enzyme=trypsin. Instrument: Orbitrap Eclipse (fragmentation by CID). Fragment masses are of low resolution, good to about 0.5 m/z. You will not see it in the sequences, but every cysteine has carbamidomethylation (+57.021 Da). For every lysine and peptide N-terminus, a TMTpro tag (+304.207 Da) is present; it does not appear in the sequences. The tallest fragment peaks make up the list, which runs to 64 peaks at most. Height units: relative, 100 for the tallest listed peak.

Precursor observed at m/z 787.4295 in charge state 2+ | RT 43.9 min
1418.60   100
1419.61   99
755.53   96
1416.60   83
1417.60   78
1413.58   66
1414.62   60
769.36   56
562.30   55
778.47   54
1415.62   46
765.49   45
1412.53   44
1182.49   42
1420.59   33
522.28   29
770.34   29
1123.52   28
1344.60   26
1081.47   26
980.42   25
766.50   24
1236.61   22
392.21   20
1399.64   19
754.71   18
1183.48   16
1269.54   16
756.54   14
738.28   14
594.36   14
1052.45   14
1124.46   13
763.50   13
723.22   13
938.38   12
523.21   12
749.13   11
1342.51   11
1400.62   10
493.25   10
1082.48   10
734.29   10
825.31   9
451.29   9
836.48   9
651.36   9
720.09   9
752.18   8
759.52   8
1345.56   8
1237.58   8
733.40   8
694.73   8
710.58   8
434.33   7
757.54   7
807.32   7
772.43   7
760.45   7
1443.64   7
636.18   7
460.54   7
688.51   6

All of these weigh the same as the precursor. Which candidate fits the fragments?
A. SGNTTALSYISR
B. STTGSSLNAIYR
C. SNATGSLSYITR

It is B, STTGSSLNAIYR. Matching b and y ions: 6 for A, 19 for B and 4 for C.

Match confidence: very high, 99%
Interpreted peaks: b1 at 392.21 | y3 at 451.29 | b2 at 493.25 | y4 at 522.28 | y4 13C at 523.21 | b3 at 594.36 | y5 at 636.18 | b4 at 651.36 | b5 at 738.28 | precursor-H2O++ at 778.47 | b6-H2O at 807.32 | b6 at 825.31 | y7 at 836.48 | b7 at 938.38 | y9 at 980.42 | b8 at 1052.45 | y10 at 1081.47 | y10 13C at 1082.48 | b9 at 1123.52 | b9 13C at 1124.46 | y11 at 1182.49 | y11 13C at 1183.48 | b10 at 1236.61 | b10 13C at 1237.58 | b11 at 1399.64 | b11 13C at 1400.62